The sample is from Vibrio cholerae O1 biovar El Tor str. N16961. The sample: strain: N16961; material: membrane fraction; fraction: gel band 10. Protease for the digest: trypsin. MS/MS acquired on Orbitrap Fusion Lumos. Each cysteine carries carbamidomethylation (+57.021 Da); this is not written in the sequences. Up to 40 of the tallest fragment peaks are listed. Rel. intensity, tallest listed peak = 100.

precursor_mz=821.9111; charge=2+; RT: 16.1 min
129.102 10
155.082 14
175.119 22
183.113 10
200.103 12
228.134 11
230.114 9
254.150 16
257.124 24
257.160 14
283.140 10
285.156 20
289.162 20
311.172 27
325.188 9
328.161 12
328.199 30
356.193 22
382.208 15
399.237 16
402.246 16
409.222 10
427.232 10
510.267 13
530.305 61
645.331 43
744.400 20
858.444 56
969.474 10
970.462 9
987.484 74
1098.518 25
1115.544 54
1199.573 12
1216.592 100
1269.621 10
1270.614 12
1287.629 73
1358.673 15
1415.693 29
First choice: AGVGAATQENVDQLNR - very high, 99%
PTMs: none
Molecular formula: C66H111N23O26
Intensity explained: 85%
Bond coverage: 13 of 15
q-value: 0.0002
Protein's organism: Vibrio cholerae
Precursor neutral mass: 1641.808 Da
Order taken from the database: A1-V3
Ion assignments: y10 1216.592; y8 987.484; y11 1287.629; y4 530.305; y7 858.444; y9 1115.544; y5 645.331; a5 328.199; y13 1415.693; y9-NH3 1098.518; b5 356.193; y1 175.119; y6 744.400; y2 289.162; b4 285.156; y3 402.246; a6 399.237; y12 1358.673; a4 257.160; b7-H2O 510.267; internal GAA 200.103; y10-NH3 1199.573; y11-NH3 1270.614; b3 228.134; b6 427.232; y8-H2O 969.474; y11-H2O 1269.621; b6-H2O 409.222; internal TQ 230.114; y8-NH3 970.462